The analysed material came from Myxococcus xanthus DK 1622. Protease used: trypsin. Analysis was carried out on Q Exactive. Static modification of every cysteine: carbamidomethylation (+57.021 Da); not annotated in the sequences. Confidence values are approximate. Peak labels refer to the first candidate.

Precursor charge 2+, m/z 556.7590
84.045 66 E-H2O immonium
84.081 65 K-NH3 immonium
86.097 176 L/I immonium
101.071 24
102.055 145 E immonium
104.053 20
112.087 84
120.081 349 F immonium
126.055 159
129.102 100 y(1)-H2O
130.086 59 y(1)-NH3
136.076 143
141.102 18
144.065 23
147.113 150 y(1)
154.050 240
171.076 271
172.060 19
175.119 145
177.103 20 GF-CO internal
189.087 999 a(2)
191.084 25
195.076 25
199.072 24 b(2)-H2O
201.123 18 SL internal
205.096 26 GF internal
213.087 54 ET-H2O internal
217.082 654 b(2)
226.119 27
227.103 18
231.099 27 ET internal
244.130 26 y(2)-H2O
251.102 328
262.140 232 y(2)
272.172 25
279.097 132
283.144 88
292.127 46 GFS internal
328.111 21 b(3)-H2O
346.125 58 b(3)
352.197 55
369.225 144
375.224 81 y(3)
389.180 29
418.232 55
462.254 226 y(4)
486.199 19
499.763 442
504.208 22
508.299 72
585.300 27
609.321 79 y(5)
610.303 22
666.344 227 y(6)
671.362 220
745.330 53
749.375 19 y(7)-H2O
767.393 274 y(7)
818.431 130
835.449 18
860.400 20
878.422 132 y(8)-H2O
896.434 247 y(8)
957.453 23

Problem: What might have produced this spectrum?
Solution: SEETGFSLDK (99%)

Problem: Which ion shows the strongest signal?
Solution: m/z: 189.087 | Ion: a(2) | Description: the first 2 residues (SE), charge 1+, minus CO

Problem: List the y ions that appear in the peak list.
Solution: y1, y2, y3, y4, y5, y6, y7 and y8.

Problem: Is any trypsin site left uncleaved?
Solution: Missed cleavages: none.